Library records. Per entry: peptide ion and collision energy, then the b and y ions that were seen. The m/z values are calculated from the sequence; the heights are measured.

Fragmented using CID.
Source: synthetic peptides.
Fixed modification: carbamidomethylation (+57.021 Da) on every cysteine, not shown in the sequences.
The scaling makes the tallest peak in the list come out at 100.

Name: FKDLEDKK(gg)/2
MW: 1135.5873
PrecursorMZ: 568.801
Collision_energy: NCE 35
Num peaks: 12
261.156 14 y(1)
276.171 24 b(2)
373.706 1 y(5)^2+
389.251 21 y(2)
391.198 14 b(3)
495.267 29 y(7)^2+
504.278 35 y(3)
633.320 35 y(4)
746.404 26 y(5)
748.351 21 b(6)
861.431 100 y(6)
876.446 12 b(7)

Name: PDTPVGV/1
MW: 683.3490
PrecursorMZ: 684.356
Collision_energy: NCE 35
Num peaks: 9
213.087 2 b(2)
274.176 2 y(3)
314.135 19 b(3)
371.229 100 y(4)
411.187 3 b(4)
472.277 36 y(5)
510.256 45 b(5)
567.277 22 b(6)
587.304 1 y(6)

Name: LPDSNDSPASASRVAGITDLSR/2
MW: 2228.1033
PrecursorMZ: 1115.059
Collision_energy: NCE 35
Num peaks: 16
375.235 8 y(3)
642.273 3 b(6)
750.910 3 y(15)^2+
761.415 3 y(7)
794.426 100 y(16)^2+
832.452 3 y(8)
851.940 2 y(17)^2+
908.961 2 y(18)^2+
931.521 4 y(9)
952.477 87 y(19)^2+
1009.991 46 y(20)^2+
1087.622 1 y(10)
1298.597 1 b(13)
1468.703 1 b(15)
1587.845 6 y(16)
1854.883 12 b(19)

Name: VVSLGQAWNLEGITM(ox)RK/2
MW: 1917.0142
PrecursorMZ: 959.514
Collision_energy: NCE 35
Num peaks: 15
551.297 27 y(4)
655.377 18 b(7)
721.403 73 y(6)
760.388 27 y(13)^2+
816.930 36 y(14)^2+
850.445 27 y(7)
860.446 100 y(15)^2+
886.462 18 b(16)^2+
909.980 18 y(16)^2+
1068.584 18 b(10)
1077.572 36 y(9)
1197.626 18 b(11)
1263.651 55 y(10)
1334.688 36 y(11)
1519.769 18 y(13)

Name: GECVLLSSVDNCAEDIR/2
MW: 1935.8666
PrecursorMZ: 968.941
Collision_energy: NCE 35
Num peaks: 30
288.203 8 y(2)
347.102 4 b(3)
403.230 10 y(3)
446.170 4 b(4)
532.273 9 y(4)
559.254 14 b(5)
603.310 12 y(5)
672.339 29 b(6)
746.359 4 y(13)^2+
759.371 20 b(7)
763.340 17 y(6)
795.893 11 y(14)^2+
846.403 9 b(8)
875.909 6 y(15)^2+
877.383 30 y(7)
945.471 10 b(9)
992.410 83 y(8)
1060.498 10 b(10)
1091.479 39 y(9)
1174.541 4 b(11)
1178.511 64 y(10)
1265.543 100 y(11)
1334.572 5 b(12)
1378.627 37 y(12)
1405.609 4 b(13)
1491.711 14 y(13)
1534.651 9 b(14)
1590.779 2 y(14)
1649.678 9 b(15)
1762.762 11 b(16)

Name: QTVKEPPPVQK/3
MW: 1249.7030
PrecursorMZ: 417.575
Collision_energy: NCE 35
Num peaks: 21
147.113 2 y(1)
230.114 1 b(2)
284.676 32 y(5)^2+
293.663 3 b(5)^2+
329.182 2 b(3)
333.203 100 y(6)^2+
342.190 2 b(6)^2+
374.240 5 y(3)
390.716 5 b(7)^2+
397.724 5 y(7)^2+
439.243 10 b(8)^2+
457.277 3 b(4)
461.771 4 y(8)^2+
471.293 43 y(4)
488.777 2 b(9)^2+
511.306 8 y(9)^2+
552.806 7 b(10)^2+
561.830 3 y(10)^2+
568.345 31 y(5)
586.320 2 b(5)
665.398 19 y(6)

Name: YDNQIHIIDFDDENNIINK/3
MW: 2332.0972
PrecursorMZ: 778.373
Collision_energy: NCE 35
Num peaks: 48
244.166 5 y(4)^2+
261.156 33 y(2)
279.098 7 b(2)
358.208 3 y(6)^2+
374.240 48 y(3)
386.175 3 b(6)^2+
393.140 3 b(3)
442.717 6 b(7)^2+
480.243 6 y(8)^2+
487.324 20 y(4)
499.259 11 b(8)^2+
521.199 8 b(4)
537.757 2 y(9)^2+
556.772 15 b(9)^2+
601.367 25 y(5)
611.291 17 y(10)^2+
630.306 17 b(10)^2+
634.283 12 b(5)
668.804 8 y(11)^2+
687.820 45 b(11)^2+
715.410 52 y(6)
725.346 14 y(12)^2+
745.333 33 b(12)^2+
771.342 10 b(6)
809.855 25 b(13)^2+
844.452 31 y(7)
850.418 35 y(14)^2+
866.876 9 b(14)^2+
884.426 30 b(7)
906.960 26 y(15)^2+
923.898 39 b(15)^2+
959.479 49 y(8)
970.989 4 y(16)^2+
980.440 100 b(16)^2+
997.510 37 b(8)
1028.011 75 y(17)^2+
1036.982 68 b(17)^2+
1074.506 42 y(9)
1085.524 33 y(18)^2+
1094.003 42 b(18)^2+
1112.537 30 b(9)
1221.575 15 y(10)
1259.605 9 b(10)
1336.602 25 y(11)
1374.632 7 b(11)
1449.686 3 y(12)
1489.659 4 b(12)
1618.702 2 b(13)

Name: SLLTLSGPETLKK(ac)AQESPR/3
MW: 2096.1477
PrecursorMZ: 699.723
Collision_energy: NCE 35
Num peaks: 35
201.123 2 b(2)
244.627 2 y(4)^2+
272.172 1 y(2)
314.207 5 b(3)
359.204 1 y(3)
415.255 8 b(4)
429.227 5 y(7)^2+
488.246 2 y(4)
493.275 3 y(8)^2+
528.339 18 b(5)
549.817 2 y(9)^2+
600.341 4 y(10)^2+
615.371 17 b(6)
616.305 10 y(5)
620.861 2 b(12)^2+
664.862 7 y(11)^2+
672.393 7 b(7)
687.342 25 y(6)
713.388 9 y(12)^2+
741.899 82 y(13)^2+
769.445 2 b(8)
785.415 100 y(14)^2+
805.462 3 b(15)^2+
841.957 39 y(15)^2+
857.448 2 y(7)
869.983 2 b(16)^2+
892.481 74 y(16)^2+
898.488 5 b(9)
913.499 2 b(17)^2+
949.023 67 y(17)^2+
962.025 2 b(18)^2+
985.543 6 y(8)
999.536 3 b(10)
1098.627 2 y(9)
1112.620 1 b(11)

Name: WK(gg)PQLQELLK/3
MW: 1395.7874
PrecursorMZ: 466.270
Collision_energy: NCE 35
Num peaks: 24
147.113 8 y(1)
215.116 1 b(2)^2+
260.197 11 y(2)
263.642 2 b(3)^2+
315.695 14 y(5)^2+
327.672 24 b(4)^2+
372.237 33 y(6)^2+
373.281 15 y(3)
384.214 64 b(5)^2+
429.224 32 b(2)
436.266 2 y(7)^2+
448.243 26 b(6)^2+
484.792 89 y(8)^2+
502.324 61 y(4)
512.764 15 b(7)^2+
526.277 2 b(3)
569.306 25 b(8)^2+
605.861 5 y(9)^2+
625.848 41 b(9)^2+
630.382 100 y(5)
654.336 35 b(4)
743.466 45 y(6)
767.420 9 b(5)
895.478 2 b(6)

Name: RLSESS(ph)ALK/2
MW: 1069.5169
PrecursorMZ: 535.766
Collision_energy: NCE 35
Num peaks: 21
243.637 3 b(4)^2+
260.197 22 y(2)
270.192 30 b(2)
287.153 2 b(5)^2+
331.234 14 y(3)
357.224 5 b(3)
357.657 2 y(6)^2+
370.652 2 b(6)^2+
401.173 3 y(7)^2+
406.171 1 b(7)^2+
462.713 6 b(8)^2+
486.267 100 b(4)
498.232 8 y(4)
573.299 3 b(5)
585.264 2 y(5)
714.307 14 y(6)
740.297 4 b(6)
801.339 26 y(7)
811.335 18 b(7)
914.423 3 y(8)
924.419 63 b(8)

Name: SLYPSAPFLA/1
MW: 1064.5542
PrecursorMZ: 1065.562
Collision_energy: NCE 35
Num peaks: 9
447.260 44 y(4)
461.239 1 b(4)
518.297 8 y(5)
619.309 33 b(6)
702.382 100 y(7)
716.361 1 b(7)
863.430 10 b(8)
865.445 51 y(8)
976.514 55 b(9)